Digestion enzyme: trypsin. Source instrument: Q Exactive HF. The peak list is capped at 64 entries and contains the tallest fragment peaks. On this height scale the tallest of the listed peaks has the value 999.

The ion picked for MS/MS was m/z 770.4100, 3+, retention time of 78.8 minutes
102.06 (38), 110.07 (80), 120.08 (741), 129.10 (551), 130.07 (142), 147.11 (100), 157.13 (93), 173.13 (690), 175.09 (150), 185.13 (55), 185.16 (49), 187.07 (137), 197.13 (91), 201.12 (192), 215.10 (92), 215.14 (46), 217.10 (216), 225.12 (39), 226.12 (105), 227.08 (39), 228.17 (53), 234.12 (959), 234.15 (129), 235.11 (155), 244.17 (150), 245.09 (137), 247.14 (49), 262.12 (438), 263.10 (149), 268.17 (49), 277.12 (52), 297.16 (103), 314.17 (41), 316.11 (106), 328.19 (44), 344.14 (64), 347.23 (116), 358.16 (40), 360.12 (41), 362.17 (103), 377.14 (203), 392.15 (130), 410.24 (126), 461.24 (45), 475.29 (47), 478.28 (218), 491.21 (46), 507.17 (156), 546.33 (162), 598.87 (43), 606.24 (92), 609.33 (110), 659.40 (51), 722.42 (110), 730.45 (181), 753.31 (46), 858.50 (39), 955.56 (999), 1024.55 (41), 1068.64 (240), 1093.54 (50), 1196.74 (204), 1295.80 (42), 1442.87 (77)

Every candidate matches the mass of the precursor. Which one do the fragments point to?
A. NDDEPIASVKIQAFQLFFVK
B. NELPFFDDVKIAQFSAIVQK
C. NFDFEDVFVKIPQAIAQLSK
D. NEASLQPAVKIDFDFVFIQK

Candidate C. Series b and y, matched ions: 2 for A, 2 for B, 18 for C and 2 for D.

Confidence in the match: almost certain, 99%
Explained peaks: y1 (147.11), y2 (234.15), y3 (347.23), y4 (475.29), y5 (546.33), y6 (659.40), y7 (730.45), y8 (858.50), y9 (955.56), y9(2+) (478.28), y10 (1068.64), y11 (1196.74), y11(2+) (598.87), y12 (1295.80), y13 (1442.87), y18(2+) (1024.55), b2 (262.12), b3 (377.14), y1-H2O (129.10), b2-NH3 (245.09), b3-NH3 (360.12), a2 (234.12), internal AI-CO (157.13), internal LS-CO (173.13), internal AI (185.13), internal LS (201.12), internal DV (215.10), internal PQ (226.12), internal VK (228.17), internal FD-CO (235.11), internal VF (247.14), internal FD (263.10), internal FE (277.12), internal PQA (297.16), internal DVF (362.17), internal DFE (392.15), internal IPQA (410.24), internal DVFV (461.24), internal FEDV (491.21), internal DFED (507.17), internal PQAIAQ (609.33), imm. E (102.06), imm. F (120.08)